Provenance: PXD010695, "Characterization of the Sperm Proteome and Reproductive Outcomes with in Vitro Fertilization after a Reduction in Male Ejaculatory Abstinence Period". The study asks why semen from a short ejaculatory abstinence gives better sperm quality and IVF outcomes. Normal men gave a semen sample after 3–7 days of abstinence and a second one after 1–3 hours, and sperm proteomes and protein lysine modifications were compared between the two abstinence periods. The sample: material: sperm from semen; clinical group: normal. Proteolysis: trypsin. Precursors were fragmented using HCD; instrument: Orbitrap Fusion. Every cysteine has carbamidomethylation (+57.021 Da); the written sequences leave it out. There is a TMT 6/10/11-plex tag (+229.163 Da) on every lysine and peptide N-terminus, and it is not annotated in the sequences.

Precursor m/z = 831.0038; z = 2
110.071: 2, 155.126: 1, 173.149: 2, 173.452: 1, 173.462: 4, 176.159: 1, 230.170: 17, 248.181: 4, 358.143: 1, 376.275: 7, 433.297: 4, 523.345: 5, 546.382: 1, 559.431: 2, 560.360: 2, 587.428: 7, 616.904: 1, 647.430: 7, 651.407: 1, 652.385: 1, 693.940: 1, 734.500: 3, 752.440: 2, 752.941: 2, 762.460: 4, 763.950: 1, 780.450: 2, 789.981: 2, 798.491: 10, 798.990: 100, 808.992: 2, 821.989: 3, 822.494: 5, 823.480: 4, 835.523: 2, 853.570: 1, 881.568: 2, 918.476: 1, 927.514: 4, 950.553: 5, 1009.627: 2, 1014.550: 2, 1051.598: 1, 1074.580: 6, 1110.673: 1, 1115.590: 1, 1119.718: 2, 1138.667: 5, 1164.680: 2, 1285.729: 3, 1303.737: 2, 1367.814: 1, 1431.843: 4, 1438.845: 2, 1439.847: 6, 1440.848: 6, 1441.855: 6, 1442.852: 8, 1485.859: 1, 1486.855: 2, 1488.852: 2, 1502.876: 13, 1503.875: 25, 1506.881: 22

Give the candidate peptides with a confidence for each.
KFFQEFK
Confidence: firm, 99%
Other possibilities: none

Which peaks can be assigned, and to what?
cleaved tag (230.170), y(1) (376.275), y(2) (523.345), a(1) (559.431), b(1) (587.428), y(3) (652.385), b(2) (734.500), y(4) (780.450), precursor-H2O 2+ (821.989), precursor-NH3 2+ (822.494), a(3) (853.570), b(3) (881.568), y(5) (927.514), b(4) (1009.627), y(6) (1074.580), a(5) (1110.673), b(5) (1138.667), b(6) (1285.729)

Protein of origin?
UBX domain-containing protein 6 (UBXN6, Q9BZV1), residues 3 to 9.

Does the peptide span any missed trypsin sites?
1, after K1.

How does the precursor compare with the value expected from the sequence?
Since the calculated m/z is 831.0051, the error works out to -1.6 ppm.